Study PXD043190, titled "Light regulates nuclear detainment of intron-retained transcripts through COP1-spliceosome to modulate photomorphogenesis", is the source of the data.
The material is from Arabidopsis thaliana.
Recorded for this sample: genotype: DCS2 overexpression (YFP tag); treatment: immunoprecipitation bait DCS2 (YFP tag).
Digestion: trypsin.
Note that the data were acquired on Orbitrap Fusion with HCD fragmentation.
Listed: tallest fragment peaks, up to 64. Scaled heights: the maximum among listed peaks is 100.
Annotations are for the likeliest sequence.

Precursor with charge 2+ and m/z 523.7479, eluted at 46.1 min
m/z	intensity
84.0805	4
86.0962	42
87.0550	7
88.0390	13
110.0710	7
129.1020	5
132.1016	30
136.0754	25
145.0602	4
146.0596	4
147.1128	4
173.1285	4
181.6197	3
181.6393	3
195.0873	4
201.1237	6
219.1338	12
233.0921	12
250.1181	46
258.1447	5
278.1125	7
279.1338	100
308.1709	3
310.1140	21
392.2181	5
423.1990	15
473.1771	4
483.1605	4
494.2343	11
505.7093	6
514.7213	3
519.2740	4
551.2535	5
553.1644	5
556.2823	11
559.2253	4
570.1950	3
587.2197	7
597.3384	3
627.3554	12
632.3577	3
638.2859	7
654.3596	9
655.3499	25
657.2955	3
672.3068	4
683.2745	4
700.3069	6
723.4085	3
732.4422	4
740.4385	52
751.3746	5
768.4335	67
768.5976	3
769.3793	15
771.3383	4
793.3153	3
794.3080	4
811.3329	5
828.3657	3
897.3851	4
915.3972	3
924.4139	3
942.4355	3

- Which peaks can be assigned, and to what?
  {"y1": 132.1016, "y2": 219.1338, "y6": 597.3384, "y7": 654.3596, "y8": 769.3793, "b2": 278.1125, "b5": 587.2197, "b6": 700.3069, "b7": 771.3383, "b8": 828.3657, "b9": 915.3972, "y2-H2O": 201.1237, "y3-H2O": 258.1447, "y8-H2O": 751.3746, "b5-NH3": 570.1950, "b6-NH3": 683.2745, "b8-NH3": 811.3329, "b9-H2O": 897.3851, "a1": 87.0550, "a2": 250.1181, "a5": 559.2253, "a6": 672.3068, "int. GHI": 308.1709, "int. DGH": 310.1140, "int. DGHI": 423.1990, "int. YDGH": 473.1771, "Imm-L/I": 86.0962, "Imm-D": 88.0390, "Imm-H": 110.0710, "Imm-Y": 136.0754}

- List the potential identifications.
  1. NYDGHIAGSL (confidence 0.99)